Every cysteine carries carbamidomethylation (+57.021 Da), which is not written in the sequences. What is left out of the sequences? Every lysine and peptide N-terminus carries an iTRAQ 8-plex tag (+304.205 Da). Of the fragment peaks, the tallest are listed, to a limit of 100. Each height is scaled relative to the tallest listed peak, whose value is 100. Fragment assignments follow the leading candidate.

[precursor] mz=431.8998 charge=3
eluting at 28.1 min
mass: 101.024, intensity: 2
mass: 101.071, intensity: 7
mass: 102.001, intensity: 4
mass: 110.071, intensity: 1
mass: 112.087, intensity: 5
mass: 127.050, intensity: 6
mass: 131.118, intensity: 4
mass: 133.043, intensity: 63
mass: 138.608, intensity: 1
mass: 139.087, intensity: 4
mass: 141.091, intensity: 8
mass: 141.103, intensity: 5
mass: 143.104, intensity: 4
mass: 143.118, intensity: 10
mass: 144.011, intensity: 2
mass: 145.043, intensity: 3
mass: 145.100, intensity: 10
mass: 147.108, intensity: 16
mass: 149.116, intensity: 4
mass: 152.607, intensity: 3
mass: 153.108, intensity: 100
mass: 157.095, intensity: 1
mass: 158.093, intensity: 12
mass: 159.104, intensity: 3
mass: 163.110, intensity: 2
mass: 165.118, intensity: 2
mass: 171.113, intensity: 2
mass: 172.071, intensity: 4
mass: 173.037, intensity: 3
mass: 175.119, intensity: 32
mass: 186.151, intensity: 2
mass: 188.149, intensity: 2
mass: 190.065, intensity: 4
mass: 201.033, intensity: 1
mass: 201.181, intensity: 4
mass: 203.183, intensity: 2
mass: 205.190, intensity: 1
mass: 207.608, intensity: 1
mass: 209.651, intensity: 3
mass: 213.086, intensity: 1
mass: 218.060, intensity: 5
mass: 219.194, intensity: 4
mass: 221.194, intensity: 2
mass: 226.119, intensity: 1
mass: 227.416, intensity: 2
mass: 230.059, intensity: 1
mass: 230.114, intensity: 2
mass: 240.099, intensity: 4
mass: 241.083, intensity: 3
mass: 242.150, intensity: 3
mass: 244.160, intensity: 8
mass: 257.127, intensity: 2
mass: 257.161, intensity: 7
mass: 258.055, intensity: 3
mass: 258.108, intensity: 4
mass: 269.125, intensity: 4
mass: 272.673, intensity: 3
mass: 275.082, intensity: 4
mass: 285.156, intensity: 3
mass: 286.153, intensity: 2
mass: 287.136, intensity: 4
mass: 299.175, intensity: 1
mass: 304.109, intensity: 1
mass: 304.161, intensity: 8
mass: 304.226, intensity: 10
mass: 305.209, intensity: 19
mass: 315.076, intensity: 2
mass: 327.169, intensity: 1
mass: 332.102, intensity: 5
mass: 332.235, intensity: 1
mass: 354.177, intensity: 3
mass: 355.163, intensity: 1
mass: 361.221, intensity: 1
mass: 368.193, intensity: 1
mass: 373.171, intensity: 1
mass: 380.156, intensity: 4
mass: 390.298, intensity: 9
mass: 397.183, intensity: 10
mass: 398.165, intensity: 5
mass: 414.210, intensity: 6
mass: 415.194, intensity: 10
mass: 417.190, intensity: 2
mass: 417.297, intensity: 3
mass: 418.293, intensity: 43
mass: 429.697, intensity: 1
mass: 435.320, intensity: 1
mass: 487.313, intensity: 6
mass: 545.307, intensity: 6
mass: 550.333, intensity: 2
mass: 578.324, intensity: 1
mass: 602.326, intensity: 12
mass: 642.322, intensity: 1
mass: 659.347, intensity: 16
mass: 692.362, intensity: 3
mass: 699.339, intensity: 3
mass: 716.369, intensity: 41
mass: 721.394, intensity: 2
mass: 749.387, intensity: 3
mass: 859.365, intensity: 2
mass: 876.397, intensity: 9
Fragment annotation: y1 +R 175.119, y2 +E 304.161, y4 +IQ 545.307, y5 +G 602.326, y6 +G 659.347, y7 +G 716.369, y8 +C 876.397, b1 +L 418.293, b2 +C 578.324, b4 +GG 692.362, b5 +G 749.387, y1-NH3 158.093, y2-H2O 286.153, y2-NH3 287.136, y3-H2O 414.210, y3-NH3 415.194, y3-H2O++ 207.608, y6-NH3 642.322, y7-NH3 699.339, y8-NH3 859.365, y8-H2O++ 429.697, a1 390.298, a2 550.333, a5 721.394, internal GGG 172.071, internal CGG 275.082, internal GGGI 285.156, internal CGGG 332.102, imm. Q 101.071, imm. R-NH3 112.087, imm. C(cam) 133.043
Assignment: LCGGGIQER (confidence 99%)
Molecular formula: C46[13C]7H92N17[15N]O17S; Calculated monoisotopic mass: 1292.6814 Da; Mass error: -2.9 ppm; Matched intensity: 48%; Backbone bonds with an ion: 7 of 8; Residues whose order the peaks leave open: I6-Q7

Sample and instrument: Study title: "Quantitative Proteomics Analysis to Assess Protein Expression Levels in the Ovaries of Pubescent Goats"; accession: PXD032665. Sample source (organism): Capra hircus. Sample details: strain: Anhui white goat; material: ovary; itraq mix: prepubertal and pubertal ovaries. Proteins were subjected to digestion with trypsin. Instrument: Q Exactive HF.